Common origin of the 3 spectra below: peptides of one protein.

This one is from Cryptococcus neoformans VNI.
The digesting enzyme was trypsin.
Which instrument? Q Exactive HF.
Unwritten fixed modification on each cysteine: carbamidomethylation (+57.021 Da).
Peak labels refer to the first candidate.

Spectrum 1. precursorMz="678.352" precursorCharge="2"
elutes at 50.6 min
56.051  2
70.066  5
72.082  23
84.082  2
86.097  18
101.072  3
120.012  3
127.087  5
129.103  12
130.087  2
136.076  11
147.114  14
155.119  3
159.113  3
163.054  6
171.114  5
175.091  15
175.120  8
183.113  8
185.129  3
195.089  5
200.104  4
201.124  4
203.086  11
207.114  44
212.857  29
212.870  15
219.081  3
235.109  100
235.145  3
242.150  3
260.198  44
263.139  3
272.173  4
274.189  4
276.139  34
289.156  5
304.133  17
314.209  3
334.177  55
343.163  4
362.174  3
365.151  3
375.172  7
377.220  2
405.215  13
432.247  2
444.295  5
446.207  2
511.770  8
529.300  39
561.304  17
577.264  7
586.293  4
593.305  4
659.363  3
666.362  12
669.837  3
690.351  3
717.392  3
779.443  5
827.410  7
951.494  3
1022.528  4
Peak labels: 147.114: y1 +K, 260.198: y2 +L, 432.247: y4 +GD, 529.300: y5 +P, 666.362: y6 +H, 779.443: y7 +I, 951.494: y9 +GD, 1022.528: y10 +A, 511.770: y10^2, 561.304: y11^2 +V, 235.109: b2 +AY, 334.177: b3 +V, 405.215: b4 +A, 577.264: b6 +GD, 690.351: b7 +I, 827.410: b8 +H, 129.103: y1-H2O, 130.087: y1-NH3, 207.114: a2, 377.220: a4, 669.837: precursor-NH3^2, 171.114: internal VA, 235.145: internal YV-CO, 263.139: internal YV, 343.163: internal VAGD, 70.066: Imm-P, 72.082: Imm-V, 84.082: Imm-K-NH3, 86.097: Imm-L/I, 136.076: Imm-Y
Proposed peptides:
#1 AYVAGDIHPGDLK, probability 0.99

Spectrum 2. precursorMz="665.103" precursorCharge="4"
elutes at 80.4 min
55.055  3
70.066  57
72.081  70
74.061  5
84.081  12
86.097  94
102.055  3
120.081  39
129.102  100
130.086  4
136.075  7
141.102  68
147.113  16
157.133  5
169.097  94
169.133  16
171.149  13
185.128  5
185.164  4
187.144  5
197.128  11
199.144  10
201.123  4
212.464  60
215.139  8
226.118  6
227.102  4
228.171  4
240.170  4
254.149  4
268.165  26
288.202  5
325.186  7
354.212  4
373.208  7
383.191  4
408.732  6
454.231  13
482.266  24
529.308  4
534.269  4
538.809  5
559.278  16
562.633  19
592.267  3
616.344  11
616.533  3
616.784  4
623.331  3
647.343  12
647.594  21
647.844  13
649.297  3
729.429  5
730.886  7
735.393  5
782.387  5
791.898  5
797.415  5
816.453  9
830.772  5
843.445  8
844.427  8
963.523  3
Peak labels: 147.113: y1 +K, 74.061: y1^2, 373.208: y3 +PE, 529.308: y4 +R, 616.344: y5 +S, 729.429: y6 +I, 816.453: y7 +S, 408.732: y7^2, 963.523: y8 +F, 482.266: y8^2, 538.809: y9^2 +I, 730.886: y13^2, 843.445: y16^2 +PGA, 562.633: y16^3, 735.393: y21^3, 797.415: y23^3 +GE, 647.343: y25^4 +PV, 169.097: b2 +AP, 268.165: b3 +V, 325.186: b4 +G, 454.231: b5 +E, 844.427: b9, 647.844: b14^2, 129.102: y1-H2O, 130.086: y1-NH3, 782.387: b17-H2O^2, 141.102: a2, 240.170: a3, 169.133: internal PV-CO, 187.144: internal TI-CO, 197.128: internal PV, 201.123: internal SI, 215.139: internal TI, 226.118: internal PGA, 227.102: internal PE, 228.171: internal VK, 254.149: internal PVG, 354.212: internal KPGA, 383.191: internal PVGE, 70.066: Imm-P, 72.081: Imm-V, 84.081: Imm-K-NH3, 86.097: Imm-L/I, 102.055: Imm-E, 120.081: Imm-F, 647.594: y25^4+i
Proposed peptides:
#1 APVGEGSFVKPGAPEGTIFSISRPEK, probability 0.99

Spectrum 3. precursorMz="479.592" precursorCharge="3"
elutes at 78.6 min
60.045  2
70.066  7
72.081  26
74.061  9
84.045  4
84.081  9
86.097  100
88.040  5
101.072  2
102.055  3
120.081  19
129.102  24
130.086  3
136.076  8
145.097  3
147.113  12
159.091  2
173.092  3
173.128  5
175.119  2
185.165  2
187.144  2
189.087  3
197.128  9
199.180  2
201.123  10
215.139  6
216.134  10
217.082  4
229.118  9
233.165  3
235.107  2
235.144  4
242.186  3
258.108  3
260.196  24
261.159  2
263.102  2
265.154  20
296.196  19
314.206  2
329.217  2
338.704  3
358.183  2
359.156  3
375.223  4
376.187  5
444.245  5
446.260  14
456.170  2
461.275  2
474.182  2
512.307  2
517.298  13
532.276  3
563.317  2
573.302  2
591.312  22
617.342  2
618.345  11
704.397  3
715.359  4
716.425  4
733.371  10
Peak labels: 147.113: y1 +K, 74.061: y1^2, 260.196: y2 +I, 375.223: y3 +D, 446.260: y4 +A, 517.298: y5 +A, 618.345: y6 +T, 733.371: y7 +D, 216.134: b2 +SK, 329.217: b3 +I, 444.245: b4 +D, 591.312: b5 +F, 704.397: b6 +L, 129.102: y1-H2O, 130.086: y1-NH3, 242.186: y2-H2O, 715.359: y7-H2O, 358.183: y7-H2O^2, 573.302: b5-H2O, 60.045: a1, 563.317: a5, 145.097: internal TA-CO, 173.092: internal TA, 189.087: internal DT-CO, 201.123: internal ID-CO, 217.082: internal DT, 229.118: internal ID, 233.165: internal FL-CO, 235.107: internal DF-CO, 258.108: internal AAD, 261.159: internal FL, 263.102: internal DF, 359.156: internal DTAA, 376.187: internal IDF, 84.081: Imm-K-NH3, 86.097: Imm-L/I, 88.040: Imm-D, 120.081: Imm-F
Proposed peptides:
#1 SKIDFLDTAADIK, probability 0.99

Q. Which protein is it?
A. Phosphoribosylaminoimidazole-succinocarboxamide synthase (CNAG_00143, J9VKS0).

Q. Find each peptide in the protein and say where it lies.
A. SKIDFLDTAADIK (70-82), APVGEGSFVKPGAPEGTIFSISRPEK (126-151), AYVAGDIHPGDLK (167-179).

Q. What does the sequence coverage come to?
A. 52 of the 647 residues, or 8%.